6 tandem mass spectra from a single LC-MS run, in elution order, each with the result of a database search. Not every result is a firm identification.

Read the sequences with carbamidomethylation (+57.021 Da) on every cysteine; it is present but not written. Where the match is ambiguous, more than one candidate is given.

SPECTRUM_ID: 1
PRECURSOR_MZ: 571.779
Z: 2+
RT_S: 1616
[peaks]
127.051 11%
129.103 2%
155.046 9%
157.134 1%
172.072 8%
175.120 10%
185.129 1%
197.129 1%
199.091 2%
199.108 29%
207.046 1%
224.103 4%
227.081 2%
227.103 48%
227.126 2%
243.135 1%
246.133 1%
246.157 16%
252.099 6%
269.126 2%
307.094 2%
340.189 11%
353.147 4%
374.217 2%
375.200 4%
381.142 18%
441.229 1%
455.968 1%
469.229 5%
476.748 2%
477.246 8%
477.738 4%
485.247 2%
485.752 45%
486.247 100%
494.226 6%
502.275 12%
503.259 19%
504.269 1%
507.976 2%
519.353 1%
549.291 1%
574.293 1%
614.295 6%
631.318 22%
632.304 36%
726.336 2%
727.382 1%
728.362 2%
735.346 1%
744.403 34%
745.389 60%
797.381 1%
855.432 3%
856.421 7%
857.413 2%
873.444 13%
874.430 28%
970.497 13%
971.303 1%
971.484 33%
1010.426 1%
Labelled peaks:
155.046  b2-17
172.072  b2
175.120  y1
199.108  int(PE-28)
227.103  int(PE)
243.135  int(EL)
246.157  y2
252.099  b3-17
269.126  b3
340.189  int(PEL)
375.200  y3
381.142  b4-17
469.229  int(PELE)
485.247  y4-18
486.247  y8^2
494.226  b5-17
503.259  y4
614.295  y5-18
632.304  y5
726.336  int(PELEQQ[Deamidated])
727.382  y6-18
728.362  y6-17
745.389  y6
856.421  y7-18
874.430  y7
971.484  y8
Interpretation: GNPELEQQ[Deamidated]AR - likely / GNPELEQ[Deamidated]QAR - unlikely
The fragments leave the site open.

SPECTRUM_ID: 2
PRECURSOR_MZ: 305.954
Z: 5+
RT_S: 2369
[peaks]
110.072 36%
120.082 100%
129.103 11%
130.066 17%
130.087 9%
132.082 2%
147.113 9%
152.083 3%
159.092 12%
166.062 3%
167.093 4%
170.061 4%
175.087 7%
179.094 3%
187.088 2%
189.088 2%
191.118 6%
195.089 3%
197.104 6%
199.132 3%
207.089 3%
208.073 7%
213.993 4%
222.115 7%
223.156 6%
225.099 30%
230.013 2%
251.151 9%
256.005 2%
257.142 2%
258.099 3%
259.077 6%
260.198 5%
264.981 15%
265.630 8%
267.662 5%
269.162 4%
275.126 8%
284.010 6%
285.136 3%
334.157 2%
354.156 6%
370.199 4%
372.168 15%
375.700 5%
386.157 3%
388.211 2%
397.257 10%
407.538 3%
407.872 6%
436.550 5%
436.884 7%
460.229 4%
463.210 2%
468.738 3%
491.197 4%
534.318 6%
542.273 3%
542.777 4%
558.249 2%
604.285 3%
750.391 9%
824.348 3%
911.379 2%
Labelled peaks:
110.072  Imm-H
120.082  Imm-F
129.103  y1-18
130.087  y1-17
147.113  y1
159.092  Imm-W
191.118  a2
197.104  int(SH-28)
199.132  y3^2
207.089  int(SH-18)
223.156  int(HL-28)
225.099  int(SH)
251.151  int(HL)
257.142  int(HF-28)
260.198  y2
267.662  y4^2
275.126  int(HH)
285.136  int(HF)
334.157  int(FW)
354.156  int(FSH-18)
372.168  int(FSH)
375.700  y6^2
388.211  int(HHL)
397.257  y3
407.538  y9^3
436.550  y10^3
436.884  y10^3 13C
460.229  y7-17^2
468.738  y7^2
534.318  y4
542.273  y8^2
542.777  y8^2 13C
558.249  int(SHFW)
750.391  y6
Interpretation: AFSHFWSEHHLK - confident

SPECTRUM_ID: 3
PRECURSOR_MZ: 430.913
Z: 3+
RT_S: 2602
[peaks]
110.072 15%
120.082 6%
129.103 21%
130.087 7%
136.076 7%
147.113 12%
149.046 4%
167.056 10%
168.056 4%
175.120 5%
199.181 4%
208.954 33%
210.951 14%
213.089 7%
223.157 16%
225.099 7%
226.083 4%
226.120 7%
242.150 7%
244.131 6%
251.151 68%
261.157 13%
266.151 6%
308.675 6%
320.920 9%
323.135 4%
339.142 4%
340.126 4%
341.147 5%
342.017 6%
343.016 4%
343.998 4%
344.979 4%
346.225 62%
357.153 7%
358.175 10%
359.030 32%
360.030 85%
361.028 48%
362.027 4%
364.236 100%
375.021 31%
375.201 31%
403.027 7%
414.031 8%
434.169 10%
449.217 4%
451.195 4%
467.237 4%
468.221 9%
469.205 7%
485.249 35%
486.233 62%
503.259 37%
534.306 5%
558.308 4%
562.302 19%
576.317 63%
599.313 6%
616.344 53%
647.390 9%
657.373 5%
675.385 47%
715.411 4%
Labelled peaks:
110.072  Imm-H
129.103  y1-18
130.087  y1-17
147.113  y1
213.089  int(PD)
223.157  a2
242.150  int(LQ)
244.131  y2-17
251.151  b2
261.157  y2
308.675  y5^2
346.225  b3-18
357.153  int(QNN)
358.175  y3-17
364.236  b3
375.201  y3
485.249  y4-18
486.233  y4-17
503.259  y4
558.308  b5-18
576.317  b5
599.313  y5-17
616.344  y5
647.390  a6
657.373  b6-18
675.385  b6
715.411  y6
Interpretation: HLIPDVLQNNK - confident

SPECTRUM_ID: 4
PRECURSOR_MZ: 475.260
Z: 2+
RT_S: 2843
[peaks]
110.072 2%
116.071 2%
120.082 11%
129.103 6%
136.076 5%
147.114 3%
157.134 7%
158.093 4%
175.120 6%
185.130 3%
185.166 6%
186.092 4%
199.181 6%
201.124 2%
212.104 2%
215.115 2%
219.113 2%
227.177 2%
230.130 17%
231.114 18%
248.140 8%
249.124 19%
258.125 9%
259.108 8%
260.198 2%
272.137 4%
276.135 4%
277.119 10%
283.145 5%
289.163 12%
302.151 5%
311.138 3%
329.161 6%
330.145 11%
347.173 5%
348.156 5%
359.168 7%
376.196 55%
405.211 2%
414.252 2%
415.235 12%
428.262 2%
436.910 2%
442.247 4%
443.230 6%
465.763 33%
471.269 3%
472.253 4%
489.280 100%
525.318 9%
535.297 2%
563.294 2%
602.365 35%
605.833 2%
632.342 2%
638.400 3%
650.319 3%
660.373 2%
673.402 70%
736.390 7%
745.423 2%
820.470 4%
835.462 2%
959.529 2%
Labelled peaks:
120.082  Imm-F
157.134  int(AI-28)
158.093  y1-17
175.120  y1
185.130  int(AI)
199.181  int(IL-28)
201.124  int(LS)
215.115  y2-17
219.113  int(FA)
227.177  int(IL)
248.140  a2
258.125  b2-18
259.108  b2-17
272.137  y3-17
276.135  b2
289.163  y3
329.161  b3-18
330.145  b3-17
347.173  b3
359.168  y4-17
376.196  y4
442.247  b4-18
443.230  b4-17
465.763  prec-18^2
471.269  y5-18
472.253  y5-17
489.280  y5
602.365  y6
660.373  b6
673.402  y7
820.470  y8
Interpretation: QFAILSGGR with an M+1 precursor - likely / Q[Deamidated]FAILSGGR - unlikely
Deamidation and a 13C precursor both add about 1 Da.

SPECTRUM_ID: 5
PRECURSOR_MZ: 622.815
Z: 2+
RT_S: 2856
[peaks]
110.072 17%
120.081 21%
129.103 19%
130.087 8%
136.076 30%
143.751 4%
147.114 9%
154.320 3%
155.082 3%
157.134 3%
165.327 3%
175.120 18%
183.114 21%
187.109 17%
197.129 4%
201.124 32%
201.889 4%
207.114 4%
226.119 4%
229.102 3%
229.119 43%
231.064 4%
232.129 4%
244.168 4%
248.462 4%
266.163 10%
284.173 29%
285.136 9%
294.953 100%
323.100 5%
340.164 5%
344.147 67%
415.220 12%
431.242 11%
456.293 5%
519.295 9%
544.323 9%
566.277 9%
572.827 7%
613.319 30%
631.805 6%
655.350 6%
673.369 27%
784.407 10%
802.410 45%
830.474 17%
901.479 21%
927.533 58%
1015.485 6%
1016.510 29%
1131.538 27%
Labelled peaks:
110.072  Imm-H
120.081  Imm-F
129.103  y1-18
130.087  y1-17
147.114  y1
201.124  a2
229.119  b2
231.064  int(DD)
266.163  y2-18
284.173  y2
285.136  int(FH)
344.147  b3
431.242  y3
544.323  y4
566.277  y9^2
673.369  y5
784.407  y6-18
802.410  y6
901.479  y7
1016.510  y8
1131.538  y9
Interpretation: LDDVQ[Deamidated]EIFHK - confident

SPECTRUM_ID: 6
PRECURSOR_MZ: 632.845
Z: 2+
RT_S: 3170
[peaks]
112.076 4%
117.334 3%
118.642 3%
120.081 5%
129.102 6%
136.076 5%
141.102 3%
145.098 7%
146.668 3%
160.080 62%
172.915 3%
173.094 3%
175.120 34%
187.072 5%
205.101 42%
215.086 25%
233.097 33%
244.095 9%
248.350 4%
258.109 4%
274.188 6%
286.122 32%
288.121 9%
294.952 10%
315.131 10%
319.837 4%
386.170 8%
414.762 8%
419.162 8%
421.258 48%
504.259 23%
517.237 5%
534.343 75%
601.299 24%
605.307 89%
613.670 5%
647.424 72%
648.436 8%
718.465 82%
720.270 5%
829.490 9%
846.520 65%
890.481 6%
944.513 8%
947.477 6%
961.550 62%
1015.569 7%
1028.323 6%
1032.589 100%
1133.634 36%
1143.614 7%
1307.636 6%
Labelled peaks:
120.081  Imm-F
145.098  int(TA-28)
173.094  int(TA)
175.120  y1
187.072  int(AD)
205.101  a2
215.086  b2-18
233.097  b2
244.095  int(DQ)
274.188  y2
286.122  b3-18
288.121  int(TAD)
315.131  int(ADQ)
386.170  int(ADQA)
419.162  b4
421.258  y3
534.343  y4
647.424  y5
718.465  y6
829.490  y7-17
846.520  y7
961.550  y8
1015.569  y9-17
1032.589  y9
1133.634  y10
Interpretation: MTADQAIIFVR - confident

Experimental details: This sample is of Homo sapiens origin. Proteins were subjected to digestion with trypsin. Fragmentation by HCD.